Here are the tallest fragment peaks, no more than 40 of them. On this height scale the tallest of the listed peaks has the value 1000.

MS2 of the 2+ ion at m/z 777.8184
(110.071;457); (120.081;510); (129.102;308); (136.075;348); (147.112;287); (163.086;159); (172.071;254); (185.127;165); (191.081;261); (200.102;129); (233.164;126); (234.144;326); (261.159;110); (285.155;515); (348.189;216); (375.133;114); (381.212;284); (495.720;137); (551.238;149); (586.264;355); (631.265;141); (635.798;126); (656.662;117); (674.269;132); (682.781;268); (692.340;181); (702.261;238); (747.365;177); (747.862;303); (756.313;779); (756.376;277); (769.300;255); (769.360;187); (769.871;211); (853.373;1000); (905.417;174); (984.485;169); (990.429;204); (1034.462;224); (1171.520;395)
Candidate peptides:
1) [Carbamyl]-FMDQHPEMDFSK (0.99)
Molecular formula: C67H95N17O22S2
Precursor error: -3.6 ppm
Explained intensity: 47%
From protein: Nuclear migration protein nudC (NUDC, Q9Y266)
Protein positions: 316-327
Species: Homo sapiens
Order not fixed by the main ion series: M2-Q4, P6-D9
Fragment matches:
m/z 110.071: immonium H
m/z 120.081: immonium F
m/z 129.102: y1-18
m/z 147.112: y1
m/z 163.086: a1
m/z 191.081: b1
m/z 234.144: y2
m/z 375.133: MDQ internal
m/z 381.212: y3
m/z 495.720: y8^2
m/z 551.238: y9-17^2
m/z 674.269: y11-17^2
m/z 682.781: y11^2
m/z 702.261: b5
m/z 769.300: precursor-17^2
m/z 853.373: y7
m/z 990.429: y8

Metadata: The sample under study is from Homo sapiens. Recorded for this sample: material: cells; strain: 143B.TK- and its rho0 derivative (mixed); method: SILAC labelling, Q Exactive; silac mix: rho0 cells versus parental 143B.TK- cells; fraction: pH 5. Digestion of the proteins employed trypsin. The method of fragmentation was HCD.